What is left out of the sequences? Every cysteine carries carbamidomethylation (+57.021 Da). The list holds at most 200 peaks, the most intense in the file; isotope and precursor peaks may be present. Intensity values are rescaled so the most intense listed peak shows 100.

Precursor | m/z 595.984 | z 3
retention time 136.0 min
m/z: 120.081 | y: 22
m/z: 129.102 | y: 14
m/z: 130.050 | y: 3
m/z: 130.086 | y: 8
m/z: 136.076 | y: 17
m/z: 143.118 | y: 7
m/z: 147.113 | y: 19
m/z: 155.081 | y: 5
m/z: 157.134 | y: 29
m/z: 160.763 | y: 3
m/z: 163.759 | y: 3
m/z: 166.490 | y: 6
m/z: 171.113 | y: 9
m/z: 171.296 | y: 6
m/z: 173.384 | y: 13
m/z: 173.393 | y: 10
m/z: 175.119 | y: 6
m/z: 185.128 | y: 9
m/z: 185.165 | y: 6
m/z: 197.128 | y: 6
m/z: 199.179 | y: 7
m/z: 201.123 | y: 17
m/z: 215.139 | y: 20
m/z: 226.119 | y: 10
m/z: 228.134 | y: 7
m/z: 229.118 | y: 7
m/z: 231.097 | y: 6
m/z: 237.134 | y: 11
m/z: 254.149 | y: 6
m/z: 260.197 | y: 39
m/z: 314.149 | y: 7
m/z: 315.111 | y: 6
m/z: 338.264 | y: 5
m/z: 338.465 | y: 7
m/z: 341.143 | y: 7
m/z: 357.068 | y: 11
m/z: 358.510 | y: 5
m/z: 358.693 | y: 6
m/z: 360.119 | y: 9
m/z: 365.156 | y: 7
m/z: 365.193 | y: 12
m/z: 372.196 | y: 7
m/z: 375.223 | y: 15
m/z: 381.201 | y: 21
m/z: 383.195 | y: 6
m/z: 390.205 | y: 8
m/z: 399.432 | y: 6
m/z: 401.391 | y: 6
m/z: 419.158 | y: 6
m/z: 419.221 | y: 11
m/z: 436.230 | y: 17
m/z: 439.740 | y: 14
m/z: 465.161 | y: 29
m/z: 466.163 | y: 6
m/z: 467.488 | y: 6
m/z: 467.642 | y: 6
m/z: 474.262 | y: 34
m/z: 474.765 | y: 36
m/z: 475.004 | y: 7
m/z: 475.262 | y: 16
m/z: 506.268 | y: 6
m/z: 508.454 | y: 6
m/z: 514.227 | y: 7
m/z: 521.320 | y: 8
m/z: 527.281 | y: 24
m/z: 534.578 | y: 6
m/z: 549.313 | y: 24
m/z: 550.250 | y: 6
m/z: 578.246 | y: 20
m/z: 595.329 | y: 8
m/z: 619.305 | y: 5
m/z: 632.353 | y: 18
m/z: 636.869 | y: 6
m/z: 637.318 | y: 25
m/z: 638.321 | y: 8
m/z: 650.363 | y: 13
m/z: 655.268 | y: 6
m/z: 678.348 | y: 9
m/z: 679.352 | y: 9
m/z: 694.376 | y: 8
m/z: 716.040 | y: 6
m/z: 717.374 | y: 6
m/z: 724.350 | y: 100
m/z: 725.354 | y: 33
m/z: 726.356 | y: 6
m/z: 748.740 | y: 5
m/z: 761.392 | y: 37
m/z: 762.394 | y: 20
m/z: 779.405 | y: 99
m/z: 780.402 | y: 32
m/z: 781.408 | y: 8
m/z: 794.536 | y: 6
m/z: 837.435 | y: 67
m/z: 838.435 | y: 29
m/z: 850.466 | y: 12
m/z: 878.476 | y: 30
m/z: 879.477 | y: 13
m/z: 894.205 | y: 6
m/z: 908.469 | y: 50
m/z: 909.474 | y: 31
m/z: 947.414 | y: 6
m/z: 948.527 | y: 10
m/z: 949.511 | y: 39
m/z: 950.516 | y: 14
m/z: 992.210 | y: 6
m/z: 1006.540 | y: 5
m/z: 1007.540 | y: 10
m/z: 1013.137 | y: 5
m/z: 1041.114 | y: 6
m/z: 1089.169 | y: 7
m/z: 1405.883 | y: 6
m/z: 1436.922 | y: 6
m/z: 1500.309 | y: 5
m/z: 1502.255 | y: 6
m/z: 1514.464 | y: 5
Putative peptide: VHQALTEVAISS(fo)FDIK [probable]
PTMs: formylation on S12 | Chemical formula: C80H128N20O26 | Explained intensity: 66% | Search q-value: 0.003 | Residues the ladder does not order: V1-H2, S12-F13
Explained peaks: y1 147.11; y2 260.20; y3 375.22; y5 637.32; y6 724.35; y7 837.44; y7 2+ 419.22; y8 908.47; y9 1007.54; b2 237.13; b3 365.19; b4 436.23; b5 549.31; b6 650.36; b7 779.41; b7 2+ 390.21; b8 878.48; b8 2+ 439.74; b9 949.51; y1-H2O 129.10; y1-NH3 130.09; y5-H2O 619.31; b6-H2O 632.35; b7-H2O 761.39; b7-H2O 2+ 381.20; a5 521.32; int(VA-CO) 143.12; int(AL-CO) 157.13; int(VA) 171.11; int(AL) 185.13; int(LT-H2O) 197.13; int(IS) 201.12; int(LT) 215.14; int(EV) 229.12; int(TE) 231.10; int(SS(fo)FD) 465.16; immonium F 120.08; int(SS(fo)FD) iso1 466.16; y5 iso1 638.32; y6 iso1 725.35; y6 iso2 726.36; b7-H2O iso1 762.39; b7 iso1 780.40; b7 iso2 781.41; y7 iso1 838.44; b8 iso1 879.48; y8 iso1 909.47; b9 iso1 950.52

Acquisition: Protein cleavage by trypsin. The instrument was Orbitrap Fusion, and the fragmentation method was HCD.